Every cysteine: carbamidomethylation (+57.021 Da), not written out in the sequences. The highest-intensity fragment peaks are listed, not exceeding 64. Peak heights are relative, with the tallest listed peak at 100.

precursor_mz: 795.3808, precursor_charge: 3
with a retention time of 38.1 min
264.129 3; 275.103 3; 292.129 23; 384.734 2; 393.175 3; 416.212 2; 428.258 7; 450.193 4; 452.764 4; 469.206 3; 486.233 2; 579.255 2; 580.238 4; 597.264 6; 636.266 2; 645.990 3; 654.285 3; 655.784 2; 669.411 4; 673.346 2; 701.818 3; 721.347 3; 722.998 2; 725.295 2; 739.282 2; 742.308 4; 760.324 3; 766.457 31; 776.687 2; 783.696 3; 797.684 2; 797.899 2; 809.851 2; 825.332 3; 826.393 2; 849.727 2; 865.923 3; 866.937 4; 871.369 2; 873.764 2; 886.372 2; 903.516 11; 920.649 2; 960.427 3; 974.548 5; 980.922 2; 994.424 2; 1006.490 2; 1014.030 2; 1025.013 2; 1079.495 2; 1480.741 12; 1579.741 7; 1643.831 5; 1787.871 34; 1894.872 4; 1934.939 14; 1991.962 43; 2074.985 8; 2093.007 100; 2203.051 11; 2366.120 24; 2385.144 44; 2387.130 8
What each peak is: 2093.007 = y20 | 1991.962 = y19 | 1787.871 = y17 | 766.457 = y8 | 292.129 = b2 | 1934.939 = y18 | 1480.741 = y14 | 2203.051 = y21-H2O | 903.516 = y9 | 2074.985 = y20-H2O | 428.258 = y4 | 597.264 = b5 | 974.548 = y10 | 1643.831 = y15 | 450.193 = b4 | 669.411 = y7 | 580.238 = b5-NH3 | 393.175 = b3 | 275.103 = b2-NH3 | 865.923 = y16(2+) | 264.129 = a2 | 654.285 = b6 | 636.266 = b6-H2O | 886.372 = b8-H2O | 809.851 = b14(2+) | 579.255 = b5-H2O
Peptide: YQTGFGSYFETEAHPGALPVGR
ID confidence: 99%
Calculated mass: 2383.1233 Da; Bonds covered: 12 of 21; Protein match: Homogentisate 1,2-dioxygenase (hmgA, B8H072); Protein positions: 5-26; Neutral mass: 2383.121 Da; Residues the ladder does not order: Y1-Q2, F9-E12, G16-L18, P19-R22

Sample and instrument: Organism: Caulobacter vibrioides NA1000. The sample: strain: NA1000; material: whole cells. Digestion of the proteins employed trypsin. The spectra were recorded on timsTOF Pro.